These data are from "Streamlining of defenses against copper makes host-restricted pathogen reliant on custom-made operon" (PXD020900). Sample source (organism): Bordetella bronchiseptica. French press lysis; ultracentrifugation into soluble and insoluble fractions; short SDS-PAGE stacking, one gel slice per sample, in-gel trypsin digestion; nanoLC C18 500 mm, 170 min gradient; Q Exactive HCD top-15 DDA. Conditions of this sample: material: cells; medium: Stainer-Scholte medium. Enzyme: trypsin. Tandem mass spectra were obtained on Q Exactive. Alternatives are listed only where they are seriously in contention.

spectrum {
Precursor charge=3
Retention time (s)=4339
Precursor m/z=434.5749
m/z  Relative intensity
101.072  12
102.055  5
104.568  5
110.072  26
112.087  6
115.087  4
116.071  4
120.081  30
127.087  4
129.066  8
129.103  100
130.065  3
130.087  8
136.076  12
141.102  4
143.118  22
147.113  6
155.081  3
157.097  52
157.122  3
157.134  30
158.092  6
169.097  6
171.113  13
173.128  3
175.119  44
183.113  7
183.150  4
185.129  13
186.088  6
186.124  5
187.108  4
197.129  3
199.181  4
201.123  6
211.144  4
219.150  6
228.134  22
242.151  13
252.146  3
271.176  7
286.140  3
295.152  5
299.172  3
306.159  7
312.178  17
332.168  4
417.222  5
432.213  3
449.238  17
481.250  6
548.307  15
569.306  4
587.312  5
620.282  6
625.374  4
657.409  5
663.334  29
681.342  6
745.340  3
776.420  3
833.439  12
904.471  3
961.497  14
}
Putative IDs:
1) GVALGAGIDVHHR	0.99
Mods: none | Molecular formula: C56H92N20O16 | Monoisotopic mass: 1300.7000 Da | Mass error: +2.2 ppm | Source protein: 2-oxoacid:ferredoxin/flavodoxin oxidoreductase, gamma subunit (L490_4197, A0ABR4RHM2) | Protein positions: 572-584 | Species: Bordetella bronchiseptica | Residues whose order the peaks leave open: G1-V2
Marked peaks: 175.119: y1 +R | 312.178: y2 +H | 449.238: y3 +H | 548.307: y4 +V | 663.334: y5 +D | 332.168: y5(2+) | 776.420: y6 +I | 833.439: y7 +G | 417.222: y7(2+) | 904.471: y8 +A | 961.497: y9 +G | 481.250: y9(2+) | 157.097: b2 +GV | 228.134: b3 +A | 158.092: y1-NH3 | 295.152: y2-NH3 | 432.213: y3-NH3 | 129.103: a2 | 101.072: int. GA-CO | 129.066: int. GA | 143.118: int. VA-CO | 157.134: int. AL-CO | 171.113: int. VA | 185.129: int. AL | 186.088: int. GAG | 242.151: int. ALG | 286.140: int. GID | 299.172: int. LGAG | 110.072: imm. H | 112.087: imm. R-NH3